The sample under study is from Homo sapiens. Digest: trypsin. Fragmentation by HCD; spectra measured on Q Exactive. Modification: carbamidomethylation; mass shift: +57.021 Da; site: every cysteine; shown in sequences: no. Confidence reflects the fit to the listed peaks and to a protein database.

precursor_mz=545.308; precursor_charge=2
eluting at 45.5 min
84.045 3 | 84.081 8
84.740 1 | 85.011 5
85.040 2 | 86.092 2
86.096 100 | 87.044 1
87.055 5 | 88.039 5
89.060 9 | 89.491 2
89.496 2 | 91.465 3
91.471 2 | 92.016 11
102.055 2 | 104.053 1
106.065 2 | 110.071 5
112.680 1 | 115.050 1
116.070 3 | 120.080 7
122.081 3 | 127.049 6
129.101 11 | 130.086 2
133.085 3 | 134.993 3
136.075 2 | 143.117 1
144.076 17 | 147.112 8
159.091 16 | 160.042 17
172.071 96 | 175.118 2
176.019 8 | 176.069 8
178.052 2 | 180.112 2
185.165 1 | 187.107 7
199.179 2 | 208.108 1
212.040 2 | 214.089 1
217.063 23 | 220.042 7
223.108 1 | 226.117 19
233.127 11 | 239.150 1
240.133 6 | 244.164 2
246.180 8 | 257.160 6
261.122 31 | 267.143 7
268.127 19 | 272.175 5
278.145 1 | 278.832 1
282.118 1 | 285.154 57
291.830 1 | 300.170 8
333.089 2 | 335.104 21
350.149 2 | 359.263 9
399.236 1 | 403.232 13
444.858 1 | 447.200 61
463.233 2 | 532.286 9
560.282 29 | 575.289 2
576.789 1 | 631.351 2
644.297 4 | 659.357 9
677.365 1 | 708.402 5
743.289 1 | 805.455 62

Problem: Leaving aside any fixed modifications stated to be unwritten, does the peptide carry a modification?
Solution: Negative.

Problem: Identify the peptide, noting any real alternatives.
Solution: NGIPYWIVK (high, 99%)

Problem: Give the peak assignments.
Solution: {"147.112": "y1", "246.180": "y2", "359.263": "y3", "708.402": "y5", "805.455": "y6", "403.232": "y6++", "172.071": "b2", "285.154": "b3", "129.101": "y1-H2O", "130.086": "y1-NH3", "267.143": "b3-H2O", "268.127": "b3-NH3", "87.055": "a1", "144.076": "a2", "257.160": "a3", "233.127": "int PY-CO", "261.122": "int PY", "272.175": "int WI-CO", "300.170": "int WI", "350.149": "int YW", "399.236": "int WIV", "447.200": "int PYW", "463.233": "int YWI", "560.282": "int IPYW", "84.081": "imm K-NH3", "86.096": "imm L/I", "136.075": "imm Y", "159.091": "imm W"}

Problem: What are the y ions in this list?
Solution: y1, y2, y3, y5 and y6.

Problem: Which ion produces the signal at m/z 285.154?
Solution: mz=285.154; ion=b3; description=the first 3 residues (NGI), charge 1+